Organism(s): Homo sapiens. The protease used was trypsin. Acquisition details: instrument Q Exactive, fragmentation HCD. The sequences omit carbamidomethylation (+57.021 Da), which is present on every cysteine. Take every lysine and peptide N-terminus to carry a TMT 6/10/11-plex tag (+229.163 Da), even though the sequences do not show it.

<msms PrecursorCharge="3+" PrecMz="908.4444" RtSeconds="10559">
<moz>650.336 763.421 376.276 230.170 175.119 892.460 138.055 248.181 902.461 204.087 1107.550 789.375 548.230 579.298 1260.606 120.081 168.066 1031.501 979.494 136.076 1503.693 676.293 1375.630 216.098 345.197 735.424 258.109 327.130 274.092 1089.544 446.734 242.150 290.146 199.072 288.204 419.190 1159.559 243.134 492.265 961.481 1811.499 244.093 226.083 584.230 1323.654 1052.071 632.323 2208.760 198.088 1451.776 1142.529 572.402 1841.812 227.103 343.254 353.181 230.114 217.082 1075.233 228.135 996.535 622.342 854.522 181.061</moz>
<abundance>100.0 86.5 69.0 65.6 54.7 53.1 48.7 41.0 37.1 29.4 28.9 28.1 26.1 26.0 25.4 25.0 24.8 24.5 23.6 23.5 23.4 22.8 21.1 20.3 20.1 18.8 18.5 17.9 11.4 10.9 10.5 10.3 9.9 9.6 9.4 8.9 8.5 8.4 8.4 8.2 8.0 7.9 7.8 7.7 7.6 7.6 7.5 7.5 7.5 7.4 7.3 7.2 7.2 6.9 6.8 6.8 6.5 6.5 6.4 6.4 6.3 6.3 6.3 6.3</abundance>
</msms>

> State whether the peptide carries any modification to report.
Yes (deamidation on N20).

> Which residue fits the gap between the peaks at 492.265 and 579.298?
gap=87.033; residue=serine (S); residue mass=87.032

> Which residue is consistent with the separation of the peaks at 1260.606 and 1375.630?
Spacing 115.024 -> aspartate (D), residue mass 115.027.

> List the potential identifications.
DFSALESQLQDTQELLQEEN[Deamidated]R
Certainty: very high, 99%

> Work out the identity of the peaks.
120.081,imm F
175.119,y1
198.088,SQ-H2O internal
199.072,ES-H2O internal
216.098,SQ internal
217.082,ES internal
230.114,TQ internal
230.170,tag ion
242.150,QL internal
243.134,LE internal
244.093,QD internal
258.109,QE internal
290.146,y2
345.197,b1
419.190,y3
492.265,b2
548.230,y4
579.298,b3
622.342,a4
632.323,b4-H2O
650.336,b4
676.293,y5
735.424,a5
763.421,b5
789.375,y6
892.460,b6
902.461,y7
961.481,b7-H2O
979.494,b7
1031.501,y8
1089.544,b8-H2O
1107.550,b8
1142.529,y9-NH3
1159.559,y9
1260.606,y10
1375.630,y11
1503.693,y12

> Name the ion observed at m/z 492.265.
At m/z 492.265 the ion is b2, which denotes the first 2 residues (DF), charge 1+.

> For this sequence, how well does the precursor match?
Theoretical m/z 908.4452; mass error -0.8 ppm.